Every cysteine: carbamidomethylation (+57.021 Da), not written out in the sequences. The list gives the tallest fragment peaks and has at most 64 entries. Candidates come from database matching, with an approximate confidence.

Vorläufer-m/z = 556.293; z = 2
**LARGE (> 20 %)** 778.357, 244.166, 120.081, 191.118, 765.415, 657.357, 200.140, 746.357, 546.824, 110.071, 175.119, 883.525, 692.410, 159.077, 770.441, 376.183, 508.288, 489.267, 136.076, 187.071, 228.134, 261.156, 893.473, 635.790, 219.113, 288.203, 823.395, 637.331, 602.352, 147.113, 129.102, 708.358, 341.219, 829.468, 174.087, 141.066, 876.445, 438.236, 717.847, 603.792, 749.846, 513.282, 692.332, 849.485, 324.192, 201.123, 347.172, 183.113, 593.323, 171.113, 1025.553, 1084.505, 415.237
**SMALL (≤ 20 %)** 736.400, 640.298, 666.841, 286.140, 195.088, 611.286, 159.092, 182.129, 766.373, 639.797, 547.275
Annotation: 120.081 = Imm-F, 129.102 = y1-H2O, 136.076 = Imm-Y, 147.113 = y1, 191.118 = a2, 219.113 = b2, 261.156 = y2, 347.172 = b3, 376.183 = y3, 438.236 = y7-H2O^2, 489.267 = y4, 602.352 = y5, 736.400 = b6, 765.415 = y6, 876.445 = y7-NH3, 893.473 = y7
Ranking:
* AFQYIIDNK (99%)
Mods: none | Matched intensity: 29% | Backbone bonds with an ion: 7 of 8 | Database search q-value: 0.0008 | Organism: Homo sapiens | Measured neutral mass: 1110.571 Da | Specificity: one end was not made by the enzyme | Residues the ladder does not order: A1-F2

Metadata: Organism(s): Homo sapiens. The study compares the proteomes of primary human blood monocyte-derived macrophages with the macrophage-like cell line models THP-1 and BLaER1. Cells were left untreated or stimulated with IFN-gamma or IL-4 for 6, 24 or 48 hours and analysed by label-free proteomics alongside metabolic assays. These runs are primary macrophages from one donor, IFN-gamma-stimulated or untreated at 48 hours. Cells lysed in RIPA buffer with protease and phosphatase inhibitors; 25 µg protein digested with the iST kit (trypsin, 2 h) on a PreON robot; label-free LC-MS/MS on an Orbitrap Exploris 480. Sample conditions: material: PBMC-derived macrophages; treatment: untreated; time: 48 h; medium: RPMI-1640 with 5% human serum and M-CSF. The sample was digested using trypsin. Fragmentation was carried out by HCD, with Orbitrap Exploris 480 as the instrument.